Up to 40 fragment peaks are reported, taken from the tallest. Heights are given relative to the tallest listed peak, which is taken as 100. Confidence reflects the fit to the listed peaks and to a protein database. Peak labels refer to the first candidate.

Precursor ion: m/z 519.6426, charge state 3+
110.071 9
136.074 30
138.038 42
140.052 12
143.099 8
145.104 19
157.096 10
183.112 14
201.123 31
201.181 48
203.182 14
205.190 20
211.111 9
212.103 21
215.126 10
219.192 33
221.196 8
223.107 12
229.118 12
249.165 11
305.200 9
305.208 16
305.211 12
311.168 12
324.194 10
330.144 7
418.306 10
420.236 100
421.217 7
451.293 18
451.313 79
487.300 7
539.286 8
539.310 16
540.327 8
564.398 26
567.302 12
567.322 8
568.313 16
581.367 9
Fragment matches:
  451.313 y(1)+ +K[iTRAQ8plex]
  564.398 y(2)+ +I
  229.118 b(2)+ +EV
  211.111 b(2)-H2O+
  324.194 b(3)-H2O+
  201.123 a(2)+
  311.168 VNP internal
  305.211 intact tag
Likeliest peptide: EVIAGVNPNVIK[iTRAQ8plex] [0.80] or none of these [0.20]
Measured neutral mass: 1555.906 Da

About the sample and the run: The specimen is from Arachis hypogaea. Digestion enzyme: trypsin. The data come from TripleTOF 5600.